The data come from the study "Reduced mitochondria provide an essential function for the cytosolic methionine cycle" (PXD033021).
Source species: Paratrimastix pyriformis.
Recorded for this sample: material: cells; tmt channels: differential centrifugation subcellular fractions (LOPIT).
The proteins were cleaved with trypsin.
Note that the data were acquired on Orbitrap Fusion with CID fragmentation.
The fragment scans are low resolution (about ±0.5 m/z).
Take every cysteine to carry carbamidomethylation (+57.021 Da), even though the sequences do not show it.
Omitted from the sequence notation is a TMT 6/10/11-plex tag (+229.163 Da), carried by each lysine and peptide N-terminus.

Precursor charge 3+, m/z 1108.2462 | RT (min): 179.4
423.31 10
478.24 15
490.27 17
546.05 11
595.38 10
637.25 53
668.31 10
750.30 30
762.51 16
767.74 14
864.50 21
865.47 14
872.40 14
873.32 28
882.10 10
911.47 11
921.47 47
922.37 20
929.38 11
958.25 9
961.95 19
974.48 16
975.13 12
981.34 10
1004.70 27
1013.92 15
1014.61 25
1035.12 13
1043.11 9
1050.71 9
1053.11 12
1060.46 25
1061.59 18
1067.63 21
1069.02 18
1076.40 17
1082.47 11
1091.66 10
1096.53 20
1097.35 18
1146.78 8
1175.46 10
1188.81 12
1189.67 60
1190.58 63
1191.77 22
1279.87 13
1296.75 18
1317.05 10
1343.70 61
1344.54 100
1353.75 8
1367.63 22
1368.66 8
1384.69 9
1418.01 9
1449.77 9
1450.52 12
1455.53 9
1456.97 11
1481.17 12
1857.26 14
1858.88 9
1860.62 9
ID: WLTCAISGAPLTNEIVADEMGNIFNK, probability 90%
Calculated mass: 3321.7143 Da
Precursor error: +0.7 ppm
Explained intensity: 39%
Backbone bonds with an ion: 11 of 25
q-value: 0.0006
Species: Paratrimastix pyriformis
Peaks accounted for: 490.27 is y2, 637.25 is y3, 750.30 is y4, 864.50 is y5, 921.47 is y6, 1296.75 is y9, 1367.63 is y10, 1067.63 is y17^2, 1175.46 is y20^2, 974.48 is b6, 1189.67 is b9, 872.40 is b14^2, 929.38 is b15^2, 1013.92 is b17^2, 1343.70 is b23^2, 1449.77 is y11-17, 865.47 is y5 isotope, 922.37 is y6 isotope, 1368.66 is y10 isotope